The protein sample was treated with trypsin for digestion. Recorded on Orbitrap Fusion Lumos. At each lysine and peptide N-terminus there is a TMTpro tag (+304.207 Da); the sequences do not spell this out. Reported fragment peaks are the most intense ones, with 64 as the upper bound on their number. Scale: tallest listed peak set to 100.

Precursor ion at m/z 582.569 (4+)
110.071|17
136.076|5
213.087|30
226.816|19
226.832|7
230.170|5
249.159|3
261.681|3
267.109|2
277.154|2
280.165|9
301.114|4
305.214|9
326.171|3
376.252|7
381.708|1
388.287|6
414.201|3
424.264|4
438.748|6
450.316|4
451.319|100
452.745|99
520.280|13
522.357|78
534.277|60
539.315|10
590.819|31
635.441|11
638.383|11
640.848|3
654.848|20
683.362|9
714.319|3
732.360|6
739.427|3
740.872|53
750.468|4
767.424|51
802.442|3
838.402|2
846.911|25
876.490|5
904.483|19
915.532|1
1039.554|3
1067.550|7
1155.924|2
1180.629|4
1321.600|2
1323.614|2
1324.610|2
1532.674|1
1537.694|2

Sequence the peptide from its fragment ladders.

The uncharged mass of the precursor at m/z 582.569 (4+) is 2326.247 Da.

From a start of water plus a proton (19.018), the y ions read from the C-terminal end:
y1 451.319: +432.301 = K(+304.21)
y2 522.357: +71.038 = A
y3 635.441: +113.084 = L/I
y4 750.468: +115.027 = D
Delta (MH+ - last y): 1576.79 = an unread stretch

The b series is read from the N-terminus and starts from a proton (1.007):
b1 376.252: +375.245 = A with the terminal +304.21
b2 539.315: +163.063 = Y
b3 638.383: +99.068 = V
b4 767.424: +129.041 = E
b5 904.483: +137.059 = H
b6 1067.550: +163.067 = Y
b7 1180.629: +113.079 = L/I

Given the precursor mass, the b ion at 1180.629 and the y ion at 750.468 break bonds that are 397.16 apart: an unread stretch

From these steps alone: AYVEHYL[397.16]DLAK. Mass does not tell L from I, so L stands for either.

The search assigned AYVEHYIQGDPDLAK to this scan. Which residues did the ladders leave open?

QGDP weighs 397.160, for the gap of 397.16.
Total: 2326.245 Da calculated, 2326.247 Da from the precursor.

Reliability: 99%
Annotated peaks: 451.32 y_1, 522.36 y_2, 261.68 y_2²⁺, 635.44 y_3, 750.47 y_4, 424.26 y_5²⁺, 376.25 b_1, 539.32 b_2, 638.38 b_3, 767.42 b_4, 904.48 b_5, 452.75 b_5²⁺, 1067.55 b_6, 534.28 b_6²⁺, 1180.63 b_7, 590.82 b_7²⁺, 654.85 b_8²⁺, 683.36 b_9²⁺, 740.87 b_10²⁺, 846.91 b_12²⁺, 732.36 b_10-NH3²⁺, 838.40 b_12-NH3²⁺, 739.43 a_4, 876.49 a_5, 1039.55 a_6, 213.09 DP internal, 249.16 YI-CO internal, 267.11 EH internal, 277.15 YI internal, 301.11 QGD internal, 326.17 PDL internal, 414.20 IQGD internal, 110.07 imm. H, 136.08 imm. Y, 305.21 tag ion